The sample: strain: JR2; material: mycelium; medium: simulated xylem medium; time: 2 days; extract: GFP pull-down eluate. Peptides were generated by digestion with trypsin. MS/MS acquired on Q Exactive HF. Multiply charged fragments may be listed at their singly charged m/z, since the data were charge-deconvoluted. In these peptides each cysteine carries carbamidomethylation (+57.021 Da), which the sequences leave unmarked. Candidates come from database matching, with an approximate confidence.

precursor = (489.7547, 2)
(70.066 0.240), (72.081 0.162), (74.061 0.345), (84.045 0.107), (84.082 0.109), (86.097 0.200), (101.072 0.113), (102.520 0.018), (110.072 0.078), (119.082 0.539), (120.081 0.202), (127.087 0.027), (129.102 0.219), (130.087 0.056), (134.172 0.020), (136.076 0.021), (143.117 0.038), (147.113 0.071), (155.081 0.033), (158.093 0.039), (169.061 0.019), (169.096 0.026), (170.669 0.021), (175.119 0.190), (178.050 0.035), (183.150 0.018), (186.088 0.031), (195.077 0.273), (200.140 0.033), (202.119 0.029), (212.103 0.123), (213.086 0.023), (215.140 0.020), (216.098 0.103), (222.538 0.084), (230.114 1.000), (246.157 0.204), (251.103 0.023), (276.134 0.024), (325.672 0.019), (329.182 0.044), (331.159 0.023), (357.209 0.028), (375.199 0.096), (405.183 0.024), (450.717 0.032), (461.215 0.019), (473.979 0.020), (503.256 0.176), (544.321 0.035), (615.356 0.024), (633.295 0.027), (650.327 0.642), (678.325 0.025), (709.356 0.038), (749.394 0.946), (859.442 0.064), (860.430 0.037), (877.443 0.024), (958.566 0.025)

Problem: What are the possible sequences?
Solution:
1) TQVFQEAR | 99%

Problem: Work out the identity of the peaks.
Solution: 72.081: immonium V | 74.061: a1 | 84.045: immonium E-18 | 101.072: immonium Q | 120.081: immonium F | 158.093: y1-17 | 175.119: y1 | 202.119: a2 | 212.103: b2-18 | 213.086: b2-17 | 230.114: b2 | 246.157: y2 | 276.134: int. FQ | 329.182: b3 | 375.199: y3 | 503.256: y4 | 633.295: y5-17 | 650.327: y5 | 749.394: y6 | 859.442: y7-18 | 860.430: y7-17 | 877.443: y7

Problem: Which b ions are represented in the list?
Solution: b2 and b3.

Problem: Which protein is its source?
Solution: diacylglycerol cholinephosphotransferase (BJF96_g9813, A0AA45AH57), residues 20 to 27 (shared; other genes: 1).

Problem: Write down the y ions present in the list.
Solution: y1, y2, y3, y4, y5, y6 and y7.

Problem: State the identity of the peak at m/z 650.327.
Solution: At m/z 650.327: y5, corresponding to the last 5 residues (FQEAR), charge 1+.